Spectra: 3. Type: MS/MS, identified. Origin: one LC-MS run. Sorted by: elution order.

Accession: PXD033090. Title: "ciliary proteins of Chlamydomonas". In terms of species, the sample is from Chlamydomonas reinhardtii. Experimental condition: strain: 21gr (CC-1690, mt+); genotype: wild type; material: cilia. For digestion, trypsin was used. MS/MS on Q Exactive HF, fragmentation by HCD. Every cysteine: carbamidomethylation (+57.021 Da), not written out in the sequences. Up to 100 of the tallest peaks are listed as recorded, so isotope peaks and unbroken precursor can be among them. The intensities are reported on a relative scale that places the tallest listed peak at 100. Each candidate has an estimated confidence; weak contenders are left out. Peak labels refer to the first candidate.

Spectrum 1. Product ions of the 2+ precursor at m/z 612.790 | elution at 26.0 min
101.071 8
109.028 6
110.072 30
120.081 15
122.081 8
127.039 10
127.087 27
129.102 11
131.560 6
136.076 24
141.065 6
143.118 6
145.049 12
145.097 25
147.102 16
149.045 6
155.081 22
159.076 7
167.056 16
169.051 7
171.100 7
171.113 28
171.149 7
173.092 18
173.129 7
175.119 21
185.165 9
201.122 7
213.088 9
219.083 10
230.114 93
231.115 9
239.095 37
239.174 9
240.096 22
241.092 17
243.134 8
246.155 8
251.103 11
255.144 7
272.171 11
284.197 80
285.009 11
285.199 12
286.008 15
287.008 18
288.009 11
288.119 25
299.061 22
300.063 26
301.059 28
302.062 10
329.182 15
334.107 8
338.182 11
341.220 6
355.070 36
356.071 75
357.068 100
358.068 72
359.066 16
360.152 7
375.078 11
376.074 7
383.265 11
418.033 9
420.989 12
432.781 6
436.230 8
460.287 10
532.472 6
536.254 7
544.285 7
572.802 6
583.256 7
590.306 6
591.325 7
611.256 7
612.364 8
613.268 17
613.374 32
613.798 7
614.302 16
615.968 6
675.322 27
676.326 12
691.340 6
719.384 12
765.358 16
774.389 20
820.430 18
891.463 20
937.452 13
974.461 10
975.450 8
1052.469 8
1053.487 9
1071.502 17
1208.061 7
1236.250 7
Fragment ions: [(175.119, "y(1) +R"), (460.287, "y(4) +ATL"), (591.325, "y(5) +M"), (719.384, "y(6) +Q"), (820.430, "y(7) +T"), (891.463, "y(8) +A"), (334.107, "b(3) +ADM[Oxidation]"), (159.076, "a(2)"), (101.071, "imm. Q")]
Best match: ADM[Oxidation]ATQMATLR 0.90
Bond coverage: 6 of 10
Precursor neutral mass: 1223.565 Da

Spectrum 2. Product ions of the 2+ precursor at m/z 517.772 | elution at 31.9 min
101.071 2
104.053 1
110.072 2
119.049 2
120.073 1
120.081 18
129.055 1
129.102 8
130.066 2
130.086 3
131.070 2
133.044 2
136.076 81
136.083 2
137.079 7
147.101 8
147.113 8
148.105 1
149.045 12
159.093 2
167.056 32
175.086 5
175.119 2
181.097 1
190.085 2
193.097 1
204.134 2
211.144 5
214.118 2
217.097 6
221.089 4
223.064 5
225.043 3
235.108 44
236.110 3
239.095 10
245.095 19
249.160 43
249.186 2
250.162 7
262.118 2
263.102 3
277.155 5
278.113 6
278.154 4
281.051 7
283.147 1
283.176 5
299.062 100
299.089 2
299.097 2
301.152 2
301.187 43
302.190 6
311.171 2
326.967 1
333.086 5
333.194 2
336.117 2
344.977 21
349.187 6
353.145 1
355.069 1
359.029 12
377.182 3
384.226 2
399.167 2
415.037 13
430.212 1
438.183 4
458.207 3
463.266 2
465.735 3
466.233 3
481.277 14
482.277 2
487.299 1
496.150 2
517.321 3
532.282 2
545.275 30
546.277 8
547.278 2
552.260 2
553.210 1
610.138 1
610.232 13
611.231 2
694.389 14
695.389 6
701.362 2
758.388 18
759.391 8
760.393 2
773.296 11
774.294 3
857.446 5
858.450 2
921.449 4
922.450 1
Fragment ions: [(147.113, "y(1) +K"), (204.134, "y(2) +G"), (301.187, "y(3) +P"), (545.275, "y(5) +PM[Oxidation]"), (701.362, "y(7) +GV"), (758.388, "y(8) +G"), (921.449, "y(9) +Y"), (277.155, "b(2) +IY"), (129.102, "y(1)-H2O"), (130.086, "y(1)-NH3"), (283.176, "y(3)-H2O"), (384.226, "y(4)-CH4SO"), (430.212, "y(4)-H2O"), (481.277, "y(5)-CH4SO"), (694.389, "y(8)-CH4SO"), (857.446, "y(9)-CH4SO"), (249.160, "a(2)"), (214.118, "internal-GGV"), (278.113, "internal-YGG"), (311.171, "internal-GGVP"), (377.182, "internal-YGGV"), (399.167, "internal-PM[Oxidation]PG"), (104.053, "imm. M"), (136.076, "imm. Y"), (137.079, "imm. Y iso1"), (250.162, "a(2) iso1"), (302.190, "y(3) iso1"), (482.277, "y(5)-CH4SO iso1"), (546.277, "y(5) iso1"), (547.278, "y(5) iso2"), (695.389, "y(8)-CH4SO iso1"), (759.391, "y(8) iso1"), (760.393, "y(8) iso2"), (858.450, "y(9)-CH4SO iso1"), (922.450, "y(9) iso1")]
Best match: IYGGVPM[Oxidation]PGK 0.99
Bond coverage: 7 of 9
Species: Chlamydomonas reinhardtii
Precursor neutral mass: 1033.529 Da
Looks chimeric with: DFYGDCMK (2+, m/z 518.20): b(2) 263.102, y(2) 278.154, y(3) 438.183, y(4) 553.210, y(5) 610.232, y(6) 773.296

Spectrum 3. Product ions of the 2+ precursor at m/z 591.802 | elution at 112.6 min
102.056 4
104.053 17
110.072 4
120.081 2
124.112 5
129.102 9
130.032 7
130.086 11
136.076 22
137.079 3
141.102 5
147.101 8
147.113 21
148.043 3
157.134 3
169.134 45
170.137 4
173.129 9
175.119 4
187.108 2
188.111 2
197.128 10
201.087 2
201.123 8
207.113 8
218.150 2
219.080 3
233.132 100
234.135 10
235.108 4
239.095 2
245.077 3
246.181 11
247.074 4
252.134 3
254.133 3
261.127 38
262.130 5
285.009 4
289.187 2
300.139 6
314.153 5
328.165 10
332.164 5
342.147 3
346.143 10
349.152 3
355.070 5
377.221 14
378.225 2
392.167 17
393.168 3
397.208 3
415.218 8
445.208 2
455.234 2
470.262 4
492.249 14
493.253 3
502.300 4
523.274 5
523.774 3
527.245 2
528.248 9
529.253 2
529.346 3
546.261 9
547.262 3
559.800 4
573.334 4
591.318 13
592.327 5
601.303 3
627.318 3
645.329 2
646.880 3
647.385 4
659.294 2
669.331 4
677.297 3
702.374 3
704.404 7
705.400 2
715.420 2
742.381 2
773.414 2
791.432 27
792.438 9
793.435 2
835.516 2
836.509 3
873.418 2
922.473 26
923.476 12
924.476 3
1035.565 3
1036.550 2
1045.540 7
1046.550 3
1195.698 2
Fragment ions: [(147.113, "y(1) +K"), (246.181, "y(2) +V"), (377.221, "y(3) +M"), (492.249, "y(4) +D"), (704.404, "y(6) +IV"), (791.432, "y(7) +S"), (922.473, "y(8) +M"), (1035.565, "y(9) +L"), (261.127, "b(2) +M[Oxidation]L"), (392.167, "b(3) +M"), (129.102, "y(1)-H2O"), (130.086, "y(1)-NH3"), (197.128, "b(2)-CH4SO"), (742.381, "b(7)-CH4SO"), (873.418, "b(8)-CH4SO"), (233.132, "a(2)"), (559.800, "prec-CH4SO^2"), (173.129, "internal-SI-CO"), (201.123, "internal-SI"), (219.080, "internal-MS"), (247.074, "internal-DM"), (314.153, "internal-LMS-H2O"), (332.164, "internal-LMS"), (346.143, "internal-VDM"), (415.218, "internal-SIVD"), (104.053, "imm. M"), (234.135, "a(2) iso1"), (262.130, "b(2) iso1"), (378.225, "y(3) iso1"), (393.168, "b(3) iso1"), (493.253, "y(4) iso1"), (792.438, "y(7) iso1"), (793.435, "y(7) iso2"), (923.476, "y(8) iso1"), (924.476, "y(8) iso2")]
Best match: M[Oxidation]LMSIVDMVK 0.99
Bond coverage: 8 of 9
Species: Chlamydomonas reinhardtii
Precursor neutral mass: 1181.589 Da